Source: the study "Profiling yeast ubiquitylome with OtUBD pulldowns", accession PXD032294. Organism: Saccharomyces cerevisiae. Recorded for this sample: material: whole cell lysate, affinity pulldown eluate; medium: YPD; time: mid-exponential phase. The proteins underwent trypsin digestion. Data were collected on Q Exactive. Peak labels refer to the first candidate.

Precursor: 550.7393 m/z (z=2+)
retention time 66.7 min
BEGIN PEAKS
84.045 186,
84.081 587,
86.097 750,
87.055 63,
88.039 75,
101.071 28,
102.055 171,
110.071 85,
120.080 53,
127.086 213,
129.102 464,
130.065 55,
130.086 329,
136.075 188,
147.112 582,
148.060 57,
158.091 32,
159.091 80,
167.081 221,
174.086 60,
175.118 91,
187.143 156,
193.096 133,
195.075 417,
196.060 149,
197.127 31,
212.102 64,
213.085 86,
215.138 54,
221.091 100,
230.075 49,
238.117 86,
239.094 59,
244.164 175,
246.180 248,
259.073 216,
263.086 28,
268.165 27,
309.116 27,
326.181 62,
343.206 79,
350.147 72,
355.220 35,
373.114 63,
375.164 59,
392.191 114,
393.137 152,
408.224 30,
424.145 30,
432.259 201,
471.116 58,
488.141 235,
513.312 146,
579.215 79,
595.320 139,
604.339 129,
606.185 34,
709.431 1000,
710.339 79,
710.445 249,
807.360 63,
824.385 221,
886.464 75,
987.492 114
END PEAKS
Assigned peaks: y1 = 147.112 | y2 = 246.180 | y3 = 432.259 | y4 = 595.320 | y5 = 710.339 | y6 = 824.385 | y1-18 = 129.102 | y1-17 = 130.086 | y6-17 = 807.360 | b2-64 = 213.085 | b2-18 = 259.073 | b3-18 = 373.114 | b4-18 = 488.141 | a1 = 102.055 | int NDY = 393.137 | int NDYW = 579.215 | imm. E-18 = 84.045 | imm. K-17 = 84.081 | imm. N = 87.055 | imm. D = 88.039 | imm. Y = 136.075 | imm. W = 159.091
Sequence: EM(+15.99)NDYWVK (confidence 99%)
Modifications: oxidation on M2
Chemical formula: C49H69N11O16S
Mass error: -0.4 ppm
Share of listed intensity explained: 45%
Backbone bonds with an ion: 6 of 7
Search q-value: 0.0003
Organism: Saccharomyces cerevisiae
Stretches of unproven order: E1-M2